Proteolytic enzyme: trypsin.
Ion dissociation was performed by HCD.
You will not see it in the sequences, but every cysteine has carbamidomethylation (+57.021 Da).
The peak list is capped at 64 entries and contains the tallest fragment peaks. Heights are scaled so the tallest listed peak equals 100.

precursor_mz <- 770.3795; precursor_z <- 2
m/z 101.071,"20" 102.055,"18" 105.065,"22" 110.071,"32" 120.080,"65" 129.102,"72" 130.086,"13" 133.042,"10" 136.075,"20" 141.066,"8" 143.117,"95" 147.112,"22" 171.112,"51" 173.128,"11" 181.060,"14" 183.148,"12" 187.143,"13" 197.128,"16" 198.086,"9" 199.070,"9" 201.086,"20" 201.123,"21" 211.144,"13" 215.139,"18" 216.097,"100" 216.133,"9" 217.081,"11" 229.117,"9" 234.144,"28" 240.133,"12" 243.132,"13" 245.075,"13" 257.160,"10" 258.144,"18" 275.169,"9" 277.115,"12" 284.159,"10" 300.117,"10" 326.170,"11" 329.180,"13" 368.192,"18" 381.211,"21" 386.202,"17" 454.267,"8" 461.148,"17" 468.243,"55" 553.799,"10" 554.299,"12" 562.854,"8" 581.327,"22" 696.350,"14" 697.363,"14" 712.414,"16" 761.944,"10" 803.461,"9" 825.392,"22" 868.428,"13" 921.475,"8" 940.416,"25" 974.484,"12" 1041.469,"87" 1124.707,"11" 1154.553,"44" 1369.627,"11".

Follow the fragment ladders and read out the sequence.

Precursor record: m/z 770.3795 | charge 2+ | neutral mass 1538.744 Da.

From a start of water plus a proton (19.018), the y ions read from the C-terminal end:
y1 147.112: +128.094 = K
y2 234.144: +87.032 = S
y3 381.211: +147.067 = F
y4 468.243: +87.032 = S
y5 581.327: +113.084 = L/I
y6 696.350: +115.023 = D
y7 825.392: +129.042 = E
y8 940.416: +115.024 = D
y9 1041.469: +101.053 = T
y10 1154.553: +113.084 = L/I
Interval from the last y ion to the full peptide (MH+): 385.20 = a gap (residues unknown)

The b ions, taken from the N-terminus, build up from a proton (1.007):
b2 171.112: +170.105 = possibly A + V, or G + L/I
b3 258.144: +87.032 = S
b4 386.202: +128.058 = Q

Sequence with mass gaps: [gap 170.105]SQLTDEDLSFSK. Read L as L or I.

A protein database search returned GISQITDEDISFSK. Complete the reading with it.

170.105 = GI (calculated 170.106)
The peptide's calculated mass is 1538.746 Da.

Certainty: 0.99
Labelled peaks: 101.071 (imm Q); 102.055 (imm E); 120.080 (imm F); 129.102 (y1-H2O); 130.086 (y1-NH3); 143.117 (a2); 147.112 (y1); 171.112 (b2); 173.128 (internal-IS-CO); 187.143 (internal-IT-CO); 197.128 (internal-IT-H2O); 198.086 (internal-SQ-H2O); 199.070 (internal-TD-H2O); 201.123 (internal-IS); 215.139 (internal-IT); 216.097 (internal-SQ); 216.133 (y2-H2O); 217.081 (internal-TD); 229.117 (internal-DI); 234.144 (y2); 240.133 (b3-H2O); 245.075 (internal-DE); 258.144 (b3); 329.180 (internal-ISQ); 368.192 (b4-H2O); 381.211 (y3); 386.202 (b4); 461.148 (internal-TDED); 468.243 (y4); 581.327 (y5); 696.350 (y6); 825.392 (y7); 940.416 (y8); 1041.469 (y9); 1154.553 (y10)